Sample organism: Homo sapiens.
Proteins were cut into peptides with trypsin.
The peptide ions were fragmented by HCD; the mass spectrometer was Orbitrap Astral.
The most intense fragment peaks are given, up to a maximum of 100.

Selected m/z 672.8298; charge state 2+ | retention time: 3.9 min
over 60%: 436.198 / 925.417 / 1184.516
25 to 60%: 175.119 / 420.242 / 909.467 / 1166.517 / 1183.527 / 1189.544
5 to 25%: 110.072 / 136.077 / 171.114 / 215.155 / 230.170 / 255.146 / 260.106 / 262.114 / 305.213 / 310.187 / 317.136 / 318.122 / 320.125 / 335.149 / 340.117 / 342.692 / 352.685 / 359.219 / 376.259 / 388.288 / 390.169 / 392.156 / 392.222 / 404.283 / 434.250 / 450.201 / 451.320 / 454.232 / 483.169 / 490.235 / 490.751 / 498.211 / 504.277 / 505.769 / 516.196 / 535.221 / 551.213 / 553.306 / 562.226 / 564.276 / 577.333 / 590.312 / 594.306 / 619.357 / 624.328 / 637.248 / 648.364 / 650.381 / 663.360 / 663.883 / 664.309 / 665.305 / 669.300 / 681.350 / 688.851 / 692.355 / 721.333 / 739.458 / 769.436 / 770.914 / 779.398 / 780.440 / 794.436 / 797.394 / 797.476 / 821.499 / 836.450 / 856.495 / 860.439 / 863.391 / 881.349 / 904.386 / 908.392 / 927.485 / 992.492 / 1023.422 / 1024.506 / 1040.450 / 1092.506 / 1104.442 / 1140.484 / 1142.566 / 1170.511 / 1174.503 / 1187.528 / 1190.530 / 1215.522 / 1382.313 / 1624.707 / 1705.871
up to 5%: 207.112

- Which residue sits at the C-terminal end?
  R (arginine).

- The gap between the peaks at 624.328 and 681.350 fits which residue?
  The separation is 57.022, consistent with glycine (G) at residue mass 57.021.

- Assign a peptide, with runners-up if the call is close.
  (tmtpro)-DGFGIDTC(cam)R
Confidence: firm, 99%

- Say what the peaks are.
  y1	175.119
whole tag	305.213
y2-H2O	317.136
y2-NH3	318.122
y2	335.149
b1	420.242
y3	436.198
b3	624.328
y5	664.309
b4	681.350
y6	721.333
b5	794.436
y8-NH3	908.392
b6	909.467
y8	925.417
b7-H2O	992.492